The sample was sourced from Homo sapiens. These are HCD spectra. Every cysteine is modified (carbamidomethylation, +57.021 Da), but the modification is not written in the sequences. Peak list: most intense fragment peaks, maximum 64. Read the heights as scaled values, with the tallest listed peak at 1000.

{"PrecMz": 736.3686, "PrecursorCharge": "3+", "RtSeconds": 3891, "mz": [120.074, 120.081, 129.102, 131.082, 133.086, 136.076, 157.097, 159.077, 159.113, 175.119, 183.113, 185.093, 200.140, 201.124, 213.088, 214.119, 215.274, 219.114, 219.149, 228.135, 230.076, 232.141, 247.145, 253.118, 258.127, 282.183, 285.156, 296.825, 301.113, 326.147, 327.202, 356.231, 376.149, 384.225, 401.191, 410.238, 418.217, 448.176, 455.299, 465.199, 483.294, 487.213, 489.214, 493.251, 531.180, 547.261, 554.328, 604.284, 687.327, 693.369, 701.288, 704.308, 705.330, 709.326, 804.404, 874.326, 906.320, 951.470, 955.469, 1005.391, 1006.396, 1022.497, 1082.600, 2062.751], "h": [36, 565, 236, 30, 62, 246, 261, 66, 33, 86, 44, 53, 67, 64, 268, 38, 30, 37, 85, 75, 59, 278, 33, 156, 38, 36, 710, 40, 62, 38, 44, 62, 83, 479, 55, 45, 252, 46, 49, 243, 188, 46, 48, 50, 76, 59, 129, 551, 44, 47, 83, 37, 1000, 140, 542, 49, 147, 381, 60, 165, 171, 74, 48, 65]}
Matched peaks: y1 175.119 | y2 232.141 | y3 418.217 | y4 547.261 | y5 604.284 | y6 705.330 | y7 804.404 | y8 951.470 | y9 1022.497 | b2 228.135 | b3 327.202 | y3-17 401.191 | y6-18 687.327 | a2 200.140 | internal TG-28 131.082 | internal TG 159.077 | internal LS-18 183.113 | internal LS 201.124 | internal VN 214.119 | internal AF 219.114 | internal FV-28 219.149 | internal ND 230.076 | internal FV 247.145 | internal NDA 301.113 | immonium F 120.081
Possible sequences:
1) VQVVACLSVNDAFVTGEWGR: confident, 99%
Modifications: only the fixed ones
Elemental formula: C97H151N27O30S
Calculated monoisotopic mass: 2206.0841 Da
Share of listed intensity explained: 49%
Backbone bonds with an ion: 11 of 19
Protein match: Peroxiredoxin-5, mitochondrial (PRDX5, P30044)